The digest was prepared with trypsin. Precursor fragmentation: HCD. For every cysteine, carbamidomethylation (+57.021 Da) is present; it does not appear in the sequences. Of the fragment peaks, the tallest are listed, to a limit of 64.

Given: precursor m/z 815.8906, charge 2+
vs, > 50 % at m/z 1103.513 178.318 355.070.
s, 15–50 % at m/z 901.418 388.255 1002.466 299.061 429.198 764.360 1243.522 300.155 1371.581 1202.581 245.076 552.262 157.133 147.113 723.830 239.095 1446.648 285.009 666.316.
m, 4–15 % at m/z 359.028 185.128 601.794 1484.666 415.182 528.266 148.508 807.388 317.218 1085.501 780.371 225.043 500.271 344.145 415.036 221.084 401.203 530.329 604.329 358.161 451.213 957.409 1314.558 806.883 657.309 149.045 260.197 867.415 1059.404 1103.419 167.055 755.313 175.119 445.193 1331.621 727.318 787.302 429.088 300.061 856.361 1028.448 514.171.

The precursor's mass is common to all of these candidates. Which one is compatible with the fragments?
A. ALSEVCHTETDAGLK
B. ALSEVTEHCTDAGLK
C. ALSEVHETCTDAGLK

Option B. Number of matched b and y ions: 15 for A, 19 for B and 17 for C.

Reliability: confident
Interpreted peaks:
| m/z | ion |
|---|---|
| 147.113 | y1 |
| 157.133 | a2 |
| 185.128 | b2 |
| 260.197 | y2 |
| 317.218 | y3 |
| 388.255 | y4 |
| 401.203 | b4 |
| 451.213 | y8^2 |
| 500.271 | b5 |
| 514.171 | int(HCTD) |
| 604.329 | y6 |
| 723.830 | y13^2 |
| 764.360 | y7 |
| 780.371 | y14^2 |
| 806.883 | precursor-18^2 |
| 807.388 | precursor-18^2 13C |
| 867.415 | b8 |
| 901.418 | y8 |
| 1243.522 | b11 |
| 1314.558 | b12 |
| 1371.581 | b13 |
| 1446.648 | y13 |
| 1484.666 | b14 |